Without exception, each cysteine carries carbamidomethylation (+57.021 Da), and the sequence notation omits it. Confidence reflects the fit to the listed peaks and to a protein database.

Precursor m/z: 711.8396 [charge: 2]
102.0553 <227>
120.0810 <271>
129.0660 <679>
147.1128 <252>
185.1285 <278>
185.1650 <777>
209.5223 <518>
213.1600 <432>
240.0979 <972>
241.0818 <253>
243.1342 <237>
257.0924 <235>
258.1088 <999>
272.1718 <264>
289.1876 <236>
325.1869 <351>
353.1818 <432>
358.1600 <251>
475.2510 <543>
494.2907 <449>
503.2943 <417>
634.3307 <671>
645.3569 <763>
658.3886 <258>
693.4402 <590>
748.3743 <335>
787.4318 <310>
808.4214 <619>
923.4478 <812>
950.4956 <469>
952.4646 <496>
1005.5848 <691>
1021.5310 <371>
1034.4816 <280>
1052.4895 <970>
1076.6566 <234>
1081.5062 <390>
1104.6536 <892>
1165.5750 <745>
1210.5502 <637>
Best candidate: EQIEDYGLGEAAK
ID confidence: 99%
Could also be: nothing close
Elemental formula: C61H95N15O24
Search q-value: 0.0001
Protein's organism: Synechocystis sp.
Order not shown by the fragments: E1-Q2, G7-L8, G9-E10
Ions assigned:
ion	m/z
y1	147.1128
y3	289.1876
y5	475.2510
y7	645.3569
y8	808.4214
y9	923.4478
y10	1052.4895
y11	1165.5750
b2	258.1088
y10-H2O	1034.4816
b2-H2O	240.0979
b2-NH3	241.0818
b3-H2O	353.1818
a1	102.0553
internal IE	243.1342
internal IED	358.1600

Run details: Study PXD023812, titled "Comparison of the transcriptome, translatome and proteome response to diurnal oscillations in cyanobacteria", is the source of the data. The origin of the sample is Synechocystis sp. PCC 6803 substr. GT-I. Sample conditions: strain: PCC 6803 substrain GT-I; material: cells; medium: BG-11; setting: turbidostat photobioreactor, artificial day-night light regime, 7% CO2. Peptides were generated by digestion with trypsin. Mass spectrometer Q Exactive HF, fragmentation HCD.